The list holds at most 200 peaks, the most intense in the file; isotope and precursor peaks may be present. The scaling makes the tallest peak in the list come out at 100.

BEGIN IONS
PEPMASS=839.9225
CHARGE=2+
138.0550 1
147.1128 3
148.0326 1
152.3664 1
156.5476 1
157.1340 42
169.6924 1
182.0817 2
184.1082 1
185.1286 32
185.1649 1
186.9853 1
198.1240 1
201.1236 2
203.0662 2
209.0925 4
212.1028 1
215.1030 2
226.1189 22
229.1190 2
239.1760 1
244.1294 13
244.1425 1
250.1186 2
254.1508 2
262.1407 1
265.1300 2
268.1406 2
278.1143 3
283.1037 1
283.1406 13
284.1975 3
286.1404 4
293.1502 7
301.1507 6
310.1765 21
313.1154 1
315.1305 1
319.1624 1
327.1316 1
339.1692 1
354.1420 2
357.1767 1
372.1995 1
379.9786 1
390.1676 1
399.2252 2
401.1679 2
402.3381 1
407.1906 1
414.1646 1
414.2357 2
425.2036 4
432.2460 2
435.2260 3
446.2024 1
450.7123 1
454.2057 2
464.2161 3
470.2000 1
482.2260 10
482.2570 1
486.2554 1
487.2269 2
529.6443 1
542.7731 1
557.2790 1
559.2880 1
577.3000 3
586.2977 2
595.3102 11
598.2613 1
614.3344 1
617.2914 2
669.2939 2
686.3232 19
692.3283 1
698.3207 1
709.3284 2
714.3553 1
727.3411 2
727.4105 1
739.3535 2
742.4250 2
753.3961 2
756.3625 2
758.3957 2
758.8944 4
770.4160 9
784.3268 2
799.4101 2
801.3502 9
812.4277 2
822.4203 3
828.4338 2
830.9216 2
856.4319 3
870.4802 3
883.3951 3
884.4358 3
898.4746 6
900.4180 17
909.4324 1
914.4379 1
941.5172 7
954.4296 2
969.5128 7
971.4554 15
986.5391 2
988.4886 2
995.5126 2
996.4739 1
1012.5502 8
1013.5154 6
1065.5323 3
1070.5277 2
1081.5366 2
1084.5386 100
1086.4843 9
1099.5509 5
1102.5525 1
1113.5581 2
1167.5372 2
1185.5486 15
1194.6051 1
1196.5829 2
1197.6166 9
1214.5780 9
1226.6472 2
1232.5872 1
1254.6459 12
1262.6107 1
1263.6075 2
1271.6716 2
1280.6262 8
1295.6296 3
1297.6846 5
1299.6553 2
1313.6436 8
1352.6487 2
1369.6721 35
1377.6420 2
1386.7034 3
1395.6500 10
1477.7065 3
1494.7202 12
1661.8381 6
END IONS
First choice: AIVDSQRQADIGDKY (99%)
Modified residues: none
Formula: C71H115N21O26
Theoretical neutral mass: 1677.8322 Da
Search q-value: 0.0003
Organism: Caenorhabditis elegans
Precursor neutral mass: 1677.830 Da
Order not fixed by the main ion series: A1-I2
Interpreted peaks: 182.0817 (y1+ +Y) | 310.1765 (y2+ +K) | 425.2036 (y3+ +D) | 482.2260 (y4+ +G) | 595.3102 (y5+ +I) | 909.4324 (y8+ +QAD) | 1065.5323 (y9+ +R) | 1280.6262 (y11+ +SQ) | 1395.6500 (y12+ +D) | 1494.7202 (y13+ +V) | 185.1286 (b2+ +AI) | 284.1975 (b3+ +V) | 399.2252 (b4+ +D) | 486.2554 (b5+ +S) | 770.4160 (b7+ +QR) | 898.4746 (b8+ +Q) | 969.5128 (b9+ +A) | 1084.5386 (b10+ +D) | 542.7731 (b10++) | 1197.6166 (b11+ +I) | 1254.6459 (b12+ +G) | 1369.6721 (b13+ +D) | 293.1502 (y2-NH3+) | 407.1906 (y3-H2O+) | 464.2161 (y4-H2O+) | 577.3000 (y5-H2O+) | 692.3283 (y6-H2O+) | 1262.6107 (y11-H2O+) | 1263.6075 (y11-NH3+) | 1377.6420 (y12-H2O+) | 1477.7065 (y13-NH3+) | 739.3535 (y13-NH3++) | 753.3961 (b7-NH3+) | 1352.6487 (b13-NH3+) | 157.1340 (a2+) | 742.4250 (a7+) | 870.4802 (a8+) | 941.5172 (a9+) | 1226.6472 (a12+) | 830.9216 (precursor-H2O++) | 201.1236 (internal DI-CO) | 203.0662 (internal DS) | 215.1030 (internal VD) | 229.1190 (internal DI) | 244.1294 (internal DK) | 286.1404 (internal DIG) | 301.1507 (internal GDK) | 315.1305 (internal QAD) | 357.1767 (internal ADIG) | 372.1995 (internal SQR) | 401.1679 (internal DIGD) | 414.2357 (internal IGDK) | 487.2269 (internal DSQR)

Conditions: The material is from Caenorhabditis elegans. Sample details: strain: syp-4::ha(ie29); gfp::cosa-1(meIs8); genotype: HA-tagged SYP-4, GFP-tagged COSA-1; material: meiotic nuclei from germline; time: young adult (48 hours after L1); medium: peptone-enriched nematode growth medium with E. coli OP50; treatment: bait: anti-HA antibody (SYP-4::HA); extract: anti-HA immunoprecipitation, in-gel digestion. Peptides were generated by digestion with chymotrypsin.